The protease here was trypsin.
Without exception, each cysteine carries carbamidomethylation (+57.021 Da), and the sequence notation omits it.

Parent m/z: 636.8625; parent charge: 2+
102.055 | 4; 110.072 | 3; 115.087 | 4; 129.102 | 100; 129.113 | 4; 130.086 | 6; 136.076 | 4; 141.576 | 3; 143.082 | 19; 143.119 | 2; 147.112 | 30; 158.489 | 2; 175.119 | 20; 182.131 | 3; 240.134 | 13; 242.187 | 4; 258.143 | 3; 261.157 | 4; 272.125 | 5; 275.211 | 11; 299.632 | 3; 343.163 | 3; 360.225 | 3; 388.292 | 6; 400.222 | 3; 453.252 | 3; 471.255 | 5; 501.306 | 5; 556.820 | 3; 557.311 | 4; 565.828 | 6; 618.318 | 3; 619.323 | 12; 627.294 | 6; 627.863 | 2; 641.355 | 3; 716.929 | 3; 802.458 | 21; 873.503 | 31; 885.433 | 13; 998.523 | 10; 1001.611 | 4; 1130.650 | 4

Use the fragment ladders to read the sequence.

Neutral mass 1271.710 Da (precursor m/z 636.8625, 2+).

y series, C-terminal end first, starting from the mass of water plus a proton (19.018):
y1 147.112: +128.094 = K
y2 275.211: +128.099 = K
y3 388.292: +113.081 = L/I
y 802.458: +414.166 = an unassigned stretch
y 873.503: +71.045 = A
y 1001.611: +128.108 = K
y 1130.650: +129.039 = E
Remaining mass between the last y ion and MH+: 142.07 = possibly A + A

b ladder, read from the N-terminal end, beginning with a proton (1.007):
b2 143.082: +142.075 = possibly A + A
b3 272.125: +129.043 = E
b4 400.222: +128.097 = K
b5 471.255: +71.033 = A
b7 641.355: +170.100 = a mass that would fit A + V, or G + L/I
b9 885.433: +244.078 = a mass that would fit D + E, or M(+15.99) + P
b10 998.523: +113.090 = L/I
MH+ minus water minus the last b ion: 256.18 = possibly K + K

Reading, N- to C-terminus: [142.075 Da]EKA[170.100 Da][244.078 Da]LKK (unresolved stretches are given as masses). L is written for L/I.

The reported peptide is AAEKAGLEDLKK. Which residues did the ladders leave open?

142.075 = AA (calculated 142.074)
170.100 = GL (calculated 170.106)
244.078 = ED (calculated 244.070)
The peptide's calculated mass is 1271.709 Da.

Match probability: 99%
Annotation: 102.06 [immonium E] | 115.09 [a2] | 129.10 [y1-H2O] | 130.09 [y1-NH3] | 143.08 [b2] | 147.11 [y1] | 240.13 [EK-H2O internal] | 242.19 [LK internal] | 258.14 [EK internal] | 272.13 [b3] | 275.21 [y2] | 388.29 [y3] | 400.22 [b4] | 453.25 [b5-H2O] | 471.26 [b5] | 501.31 [y9 2+] | 556.82 [y10-H2O 2+] | 557.31 [y10-NH3 2+] | 565.83 [y10 2+] | 627.86 [precursor-H2O 2+] | 641.36 [b7] | 802.46 [y7] | 873.50 [y8] | 885.43 [b9] | 998.52 [b10] | 1001.61 [y9] | 1130.65 [y10]